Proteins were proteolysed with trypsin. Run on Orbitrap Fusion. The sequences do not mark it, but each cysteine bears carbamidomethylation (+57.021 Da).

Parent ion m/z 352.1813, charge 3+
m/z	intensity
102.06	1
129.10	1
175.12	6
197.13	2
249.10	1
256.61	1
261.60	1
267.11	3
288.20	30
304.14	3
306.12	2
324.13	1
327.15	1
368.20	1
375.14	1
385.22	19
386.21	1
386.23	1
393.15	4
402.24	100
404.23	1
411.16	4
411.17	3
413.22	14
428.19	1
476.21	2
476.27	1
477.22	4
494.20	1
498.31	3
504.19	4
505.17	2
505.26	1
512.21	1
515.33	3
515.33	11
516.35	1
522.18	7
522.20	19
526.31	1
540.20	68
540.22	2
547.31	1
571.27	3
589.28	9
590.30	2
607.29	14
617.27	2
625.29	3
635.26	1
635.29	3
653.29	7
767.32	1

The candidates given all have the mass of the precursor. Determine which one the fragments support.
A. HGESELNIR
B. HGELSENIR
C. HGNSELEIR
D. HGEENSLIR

A. Matched b and y ion counts: 10 for A, 7 for B, 3 for C and 4 for D.

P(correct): 99%
Assigned peaks: 175.12 y1+, 288.20 y2+, 402.24 y3+, 515.33 y4+, 324.13 b3+, 411.16 b4+, 540.20 b5+, 653.29 b6+, 327.15 b6++, 767.32 b7+, 385.22 y3-NH3+, 498.31 y4-NH3+, 306.12 b3-H2O+, 393.15 b4-H2O+, 522.20 b5-H2O+, 261.60 b5-H2O++, 635.29 b6-H2O+, 512.21 a5+, 625.29 a6+, 102.06 imm(E)